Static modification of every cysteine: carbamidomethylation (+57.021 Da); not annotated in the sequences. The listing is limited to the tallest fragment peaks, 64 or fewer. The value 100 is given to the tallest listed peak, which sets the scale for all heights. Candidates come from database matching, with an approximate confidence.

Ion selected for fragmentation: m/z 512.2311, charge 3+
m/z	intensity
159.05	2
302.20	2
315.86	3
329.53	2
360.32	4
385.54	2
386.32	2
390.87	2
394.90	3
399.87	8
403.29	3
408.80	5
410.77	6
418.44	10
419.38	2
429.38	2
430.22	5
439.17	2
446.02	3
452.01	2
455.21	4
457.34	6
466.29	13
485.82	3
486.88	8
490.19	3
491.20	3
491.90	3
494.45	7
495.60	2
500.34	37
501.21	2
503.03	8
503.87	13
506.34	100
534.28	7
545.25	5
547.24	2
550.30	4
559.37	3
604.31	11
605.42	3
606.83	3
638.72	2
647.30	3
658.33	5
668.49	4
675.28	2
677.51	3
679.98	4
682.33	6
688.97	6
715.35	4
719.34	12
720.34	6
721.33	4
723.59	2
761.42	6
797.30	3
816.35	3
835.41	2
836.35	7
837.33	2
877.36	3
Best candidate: ASDRDLGTDGEVHY (confidence 99%)
Mods: none
Chemical formula: C63H95N19O26
Theoretical neutral mass: 1533.6696 Da
Precursor error: +1.2 ppm
Matched intensity: 48%
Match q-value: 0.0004
Source protein: Protocadherin Fat 4 (FAT4, Q6V0I7)
Organism: Homo sapiens
Stretches of unproven order: A1-S2, D3-R4, V12-Y14
What each peak is: b2 (159.05) | b8^2 (408.80) | y7^2 (410.77) | b4 (430.22) | y8^2 (439.17) | b9^2 (466.29) | parent-18^3 (506.34) | b5 (545.25) | y4 (547.24) | b11^2 (559.37) | y5 (604.31) | y5 isotope (605.42) | b6 (658.33) | y12^2 (688.97) | b7 (715.35) | y6 (719.34) | y6 isotope (720.34) | b8 (816.35) | y8 (877.36)

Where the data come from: organism=Homo sapiens. For digestion, chymotrypsin was used. MS2 fragmentation method: CID. The fragment scans are low resolution (about ±0.5 m/z).